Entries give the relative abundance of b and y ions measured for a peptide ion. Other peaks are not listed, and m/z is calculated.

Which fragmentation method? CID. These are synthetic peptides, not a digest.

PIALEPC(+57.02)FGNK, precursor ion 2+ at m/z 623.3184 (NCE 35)
[211.144,148] "b2"
[261.156,6] "y2"
[282.181,270] "b3"
[313.142,2] "y5++"
[318.177,22] "y3"
[361.668,2] "y6++"
[395.265,156] "b4"
[426.189,3] "y7++"
[465.246,43] "y4"
[482.731,2] "y8++"
[518.250,13] "y9++"
[524.308,539] "b5"
[574.792,17] "y10++"
[722.329,999] "y6"
[781.391,27] "b7"
[851.372,415] "y7"
[928.460,35] "b8"
[964.456,296] "y8"
[985.481,14] "b9"
[1035.493,814] "y9"
[1099.524,25] "b10"
[1148.577,34] "y10"

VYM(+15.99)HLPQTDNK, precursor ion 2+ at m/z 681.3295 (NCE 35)
[261.156,140] "y2"
[263.139,20] "b2"
[303.148,1] "y5++"
[376.183,19] "y3"
[379.189,2] "b6++"
[408.217,4] "y7++"
[410.174,61] "b3"
[443.218,6] "b7++"
[476.746,37] "y8++"
[477.230,91] "y4"
[493.742,5] "b8++"
[547.233,101] "b4"
[550.264,205] "y9++"
[551.255,83] "b9++"
[605.289,15] "y5"
[608.277,25] "b10++"
[631.795,99] "y10++"
[660.317,692] "b5"
[702.342,999] "y6"
[757.370,9] "b6"
[815.426,229] "y7"
[885.429,69] "b7"
[952.485,290] "y8"
[986.476,35] "b8"
[1099.520,42] "y9"
[1101.503,286] "b9"
[1215.546,53] "b10"
[1262.583,2] "y10"

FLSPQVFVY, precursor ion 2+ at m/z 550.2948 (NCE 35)
[182.081,225] "y1"
[261.160,36] "b2"
[281.150,91] "y2"
[348.192,107] "b3"
[428.218,637] "y3"
[445.245,119] "b4"
[573.303,92] "b5"
[655.345,9] "y5"
[672.372,999] "b6"
[752.398,173] "y6"
[819.440,178] "b7"
[839.430,20] "y7"
[918.508,699] "b8"

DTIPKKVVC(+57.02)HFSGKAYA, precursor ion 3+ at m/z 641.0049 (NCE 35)
[217.082,32] "b2"
[253.118,52] "y2"
[255.140,10] "y5++"
[278.160,3] "b5++"
[324.155,6] "y3"
[330.166,21] "b3"
[342.208,20] "b6++"
[372.190,16] "y7++"
[427.219,37] "b4"
[440.719,56] "y8++"
[441.276,56] "b8++"
[452.250,40] "y4"
[509.272,68] "y5"
[520.735,48] "y9++"
[521.292,53] "b9++"
[555.314,65] "b5"
[570.269,133] "y10++"
[596.304,750] "y6"
[619.803,443] "y11++"
[663.355,113] "b11++"
[683.409,61] "b6"
[683.850,61] "y12++"
[706.871,44] "b12++"
[735.382,51] "b13++"
[743.372,154] "y7"
[747.898,62] "y13++"
[782.477,55] "b7"
[796.424,999] "y14++"
[799.430,275] "b14++"
[834.948,120] "b15++"
[852.966,97] "y15++"
[880.431,113] "y8"
[881.545,64] "b8"
[903.490,23] "y16++"
[916.480,103] "b16++"
[1040.462,24] "y9"
[1041.576,26] "b9"
[1139.530,8] "y10"
[1178.635,4] "b10"
[1238.599,4] "y11"
[1366.694,6] "y12"

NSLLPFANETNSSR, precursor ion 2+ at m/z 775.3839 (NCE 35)
[262.151,6] "y2"
[315.166,215] "b3"
[349.183,9] "y3"
[404.183,15] "y7++"
[428.250,172] "b4"
[463.226,11] "y4"
[513.236,1] "y9++"
[525.303,3] "b5"
[561.762,101] "y10++"
[564.274,17] "y5"
[618.304,83] "y11++"
[672.372,9] "b6"
[674.846,29] "y12++"
[693.316,16] "y6"
[718.362,16] "y13++"
[743.409,17] "b7"
[807.359,50] "y7"
[857.452,4] "b8"
[878.396,26] "y8"
[986.494,8] "b9"
[1025.465,15] "y9"
[1087.542,7] "b10"
[1122.517,999] "y10"
[1201.585,6] "b11"
[1235.601,77] "y11"
[1288.617,4] "b12"
[1348.686,4] "y12"
[1375.649,5] "b13"

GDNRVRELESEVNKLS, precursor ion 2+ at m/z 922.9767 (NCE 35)
[347.229,4] "y3"
[443.200,8] "b4"
[453.232,1] "y8++"
[461.272,7] "y4"
[535.273,10] "b9++"
[542.268,5] "b5"
[560.340,10] "y5"
[574.296,3] "y10++"
[643.310,27] "b11++"
[652.346,6] "y11++"
[689.383,8] "y6"
[692.844,9] "b12++"
[698.369,15] "b6"
[749.866,35] "b13++"
[776.415,40] "y7"
[779.931,14] "y13++"
[813.913,109] "b14++"
[836.952,999] "y14++"
[870.455,84] "b15++"
[894.466,42] "y15++"
[905.457,126] "y8"
[940.496,9] "b8"
[1018.542,15] "y9"
[1069.538,35] "b9"
[1147.584,12] "y10"
[1156.571,2] "b10"
[1285.613,11] "b11"
[1303.685,5] "y11"
[1384.682,5] "b12"
[1402.754,10] "y12"
[1498.724,3] "b13"
[1558.855,1] "y13"

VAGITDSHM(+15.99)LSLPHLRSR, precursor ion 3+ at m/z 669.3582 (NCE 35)
[209.630,17] "y3++"
[228.134,40] "b3"
[262.151,12] "y2"
[266.172,7] "y4++"
[341.218,63] "b4"
[383.228,31] "y6++"
[391.196,6] "b8++"
[418.252,11] "y3"
[439.770,17] "y7++"
[442.266,34] "b5"
[464.713,17] "b9++"
[483.286,27] "y8++"
[521.255,22] "b10++"
[531.336,24] "y4"
[539.828,65] "y9++"
[557.293,54] "b6"
[613.345,865] "y10++"
[621.313,83] "b12++"
[681.875,53] "y11++"
[725.391,169] "y12++"
[738.369,28] "b14++"
[765.448,39] "y6"
[781.384,23] "b8"
[782.904,309] "y13++"
[794.911,12] "b15++"
[833.428,999] "y14++"
[872.962,89] "b16++"
[878.532,30] "y7"
[889.970,107] "y15++"
[928.419,26] "b9"
[953.999,179] "y17++"
[965.564,7] "y8"
[1041.503,7] "b10"
[1078.648,24] "y9"
[1128.535,11] "b11"
[1241.620,5] "b12"
[1362.742,2] "y11"

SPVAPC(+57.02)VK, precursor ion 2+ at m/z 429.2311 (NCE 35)
[147.113,27] "y1"
[185.092,219] "b2"
[246.181,10] "y2"
[252.136,33] "y4++"
[284.160,350] "b3"
[337.189,248] "y6++"
[355.198,519] "b4"
[385.715,504] "y7++"
[406.212,57] "y3"
[452.250,4] "b5"
[503.265,999] "y4"
[574.302,944] "y5"
[612.281,16] "b6"
[673.370,754] "y6"
[711.349,80] "b7"
[770.423,15] "y7"

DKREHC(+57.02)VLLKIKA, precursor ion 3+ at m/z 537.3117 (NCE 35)
[166.121,3] "y3++"
[218.150,162] "y2"
[230.168,21] "y4++"
[244.129,70] "b2"
[265.140,5] "b4++"
[331.234,85] "y3"
[333.670,161] "b5++"
[343.252,64] "y6++"
[392.786,59] "y7++"
[400.230,201] "b3"
[413.685,506] "b6++"
[459.329,332] "y4"
[463.219,781] "b7++"
[472.802,320] "y8++"
[519.761,999] "b8++"
[529.273,848] "b4"
[541.331,5] "y9++"
[572.413,293] "y5"
[576.303,448] "b9++"
[605.852,27] "y10++"
[640.351,530] "b10++"
[666.332,348] "b5"
[683.903,164] "y11++"
[685.497,584] "y6"
[696.893,419] "b11++"
[760.940,79] "b12++"
[784.565,236] "y7"
[826.362,13] "b6"
[925.431,42] "b7"
[944.596,86] "y8"
[1038.515,26] "b8"
[1151.599,21] "b9"
[1210.698,2] "y10"

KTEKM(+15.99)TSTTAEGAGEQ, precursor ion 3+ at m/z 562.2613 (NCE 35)
[180.100,1] "b3++"
[230.150,2] "b2"
[244.147,5] "b4++"
[276.119,14] "y2"
[333.140,45] "y3"
[359.193,6] "b3"
[368.189,11] "b6++"
[404.178,18] "y4"
[411.705,9] "b7++"
[461.199,49] "y5"
[462.229,18] "b8++"
[487.287,14] "b4"
[512.753,15] "b9++"
[548.271,51] "b10++"
[590.242,17] "y6"
[612.792,64] "b11++"
[634.323,4] "b5"
[641.303,34] "b12++"
[661.279,7] "y7"
[676.822,251] "b13++"
[705.332,98] "b14++"
[735.371,7] "b6"
[762.326,10] "y8"
[769.854,999] "b15++"
[778.841,9] "y15++"
[822.403,4] "b7"
[863.374,3] "y9"
[923.450,3] "b8"
[950.406,2] "y10"
[1024.498,2] "b9"

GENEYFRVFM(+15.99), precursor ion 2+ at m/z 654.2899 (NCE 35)
[187.071,13] "b2"
[301.114,49] "b3"
[313.122,682] "y2"
[358.183,8] "y5++"
[412.190,208] "y3"
[430.157,180] "b4"
[439.715,11] "y6++"
[498.233,32] "b8++"
[504.236,27] "y7++"
[561.258,468] "y8++"
[568.291,709] "y4"
[571.767,250] "b9++"
[593.220,340] "b5"
[625.779,191] "y9++"
[715.360,999] "y5"
[740.289,225] "b6"
[878.423,797] "y6"
[896.390,293] "b7"
[995.458,976] "b8"
[1007.466,93] "y7"
[1121.508,59] "y8"
[1142.526,866] "b9"
[1250.551,1] "y9"